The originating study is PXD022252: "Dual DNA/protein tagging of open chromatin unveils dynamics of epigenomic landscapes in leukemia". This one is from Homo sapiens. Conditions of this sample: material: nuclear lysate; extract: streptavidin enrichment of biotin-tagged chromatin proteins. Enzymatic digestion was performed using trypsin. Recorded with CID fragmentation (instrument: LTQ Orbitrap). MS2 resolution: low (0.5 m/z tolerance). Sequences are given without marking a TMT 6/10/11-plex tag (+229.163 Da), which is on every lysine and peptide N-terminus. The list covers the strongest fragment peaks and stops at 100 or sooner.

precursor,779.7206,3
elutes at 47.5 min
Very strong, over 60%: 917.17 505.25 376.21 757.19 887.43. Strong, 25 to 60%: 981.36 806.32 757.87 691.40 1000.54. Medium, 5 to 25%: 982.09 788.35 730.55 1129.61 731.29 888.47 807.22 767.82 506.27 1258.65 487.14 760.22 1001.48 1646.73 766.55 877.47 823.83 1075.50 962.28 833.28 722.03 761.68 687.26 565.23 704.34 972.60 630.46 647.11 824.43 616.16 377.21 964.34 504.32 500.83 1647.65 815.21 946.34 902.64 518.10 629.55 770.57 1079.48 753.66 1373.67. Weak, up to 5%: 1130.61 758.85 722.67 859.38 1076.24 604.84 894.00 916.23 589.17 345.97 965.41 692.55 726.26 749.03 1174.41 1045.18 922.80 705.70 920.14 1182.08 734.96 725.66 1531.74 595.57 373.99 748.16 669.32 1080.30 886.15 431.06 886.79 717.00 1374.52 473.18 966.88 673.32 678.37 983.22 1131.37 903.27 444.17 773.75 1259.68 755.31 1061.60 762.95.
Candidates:
1. QEETAVLEEDSADWEK, 0.99
Error: -1.1 ppm
Protein match: Synapse-associated protein 1 (SYAP1, Q96A49)
Position in protein: 303-318
Order taken from the database: Q1-E2, E3-A5
Interpreted peaks: 376.21 y1 | 505.25 y2 | 691.40 y3 | 806.32 y4 | 877.47 y5 | 1079.48 y7 | 604.84 y8^2 | 669.32 y9^2 | 487.14 b2 | 788.35 b5 | 887.43 b6 | 1000.54 b7 | 1129.61 b8 | 565.23 b8^2 | 1258.65 b9 | 1373.67 b10 | 687.26 b10^2 | 731.29 b11^2 | 1531.74 b12 | 1646.73 b13 | 823.83 b13^2 | 917.17 b14^2 | 981.36 b15^2 | 673.32 y3-18 | 722.03 b11-18^2 | 757.19 b12-18^2 | 766.55 b12^2 or y11-18^2 | 377.21 y1 M+1 | 506.27 y2 M+1 | 692.55 y3 M+1 | 807.22 y4 M+1 | 888.47 b6 M+1 | 1001.48 b7 M+1 | 1080.30 y7 M+1 | 1130.61 b8 M+1 | 1259.68 b9 M+1 | 1374.52 b10 M+1 | 1647.65 b13 M+1